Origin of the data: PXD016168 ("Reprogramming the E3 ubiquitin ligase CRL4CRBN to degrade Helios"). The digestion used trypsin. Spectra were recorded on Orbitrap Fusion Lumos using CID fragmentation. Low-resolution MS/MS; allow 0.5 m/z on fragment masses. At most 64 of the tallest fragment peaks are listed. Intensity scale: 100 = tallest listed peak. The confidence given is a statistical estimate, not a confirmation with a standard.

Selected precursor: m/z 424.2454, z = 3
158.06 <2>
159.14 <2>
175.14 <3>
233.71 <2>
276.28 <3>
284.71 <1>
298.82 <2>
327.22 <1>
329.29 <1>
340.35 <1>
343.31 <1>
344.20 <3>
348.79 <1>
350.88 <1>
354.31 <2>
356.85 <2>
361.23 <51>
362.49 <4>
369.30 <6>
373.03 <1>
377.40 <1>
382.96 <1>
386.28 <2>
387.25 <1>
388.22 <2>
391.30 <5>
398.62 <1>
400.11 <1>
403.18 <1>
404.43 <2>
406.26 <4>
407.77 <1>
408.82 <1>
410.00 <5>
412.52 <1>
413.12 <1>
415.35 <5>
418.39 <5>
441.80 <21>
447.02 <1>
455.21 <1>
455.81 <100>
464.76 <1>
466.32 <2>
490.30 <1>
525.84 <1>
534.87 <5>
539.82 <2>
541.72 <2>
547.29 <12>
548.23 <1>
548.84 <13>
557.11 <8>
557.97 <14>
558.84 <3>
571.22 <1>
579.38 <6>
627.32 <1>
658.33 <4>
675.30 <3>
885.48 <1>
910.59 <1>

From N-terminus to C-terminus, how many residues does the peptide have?
8 amino acid residues.

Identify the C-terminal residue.
R, arginine.

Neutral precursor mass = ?
Taking the proton mass 1.00728 off the m/z and then multiplying by 3 gives 1269.714 Da.

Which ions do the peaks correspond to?
  175.14 y1
  344.20 y2-NH3
  361.23 y2
  391.30 b5²⁺
  418.39 p-H2O³⁺
  455.81 b6²⁺
  466.32 b2-NH3
  547.29 y4
  548.23 y4 iso1
  548.84 b7²⁺
  579.38 b3-NH3
  658.33 y5-NH3
  675.30 y5

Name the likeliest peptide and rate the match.
- (+229.16)-RPLQGEWR, probability 99%

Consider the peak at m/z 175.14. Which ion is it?
The peak at m/z 175.14 belongs to y1, i.e. the last residue (R), charge 1+.

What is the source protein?
RNA-binding protein 12B (RBM12B, Q8IXT5), residues 685 to 692.

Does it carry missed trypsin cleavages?
Missed sites: 0.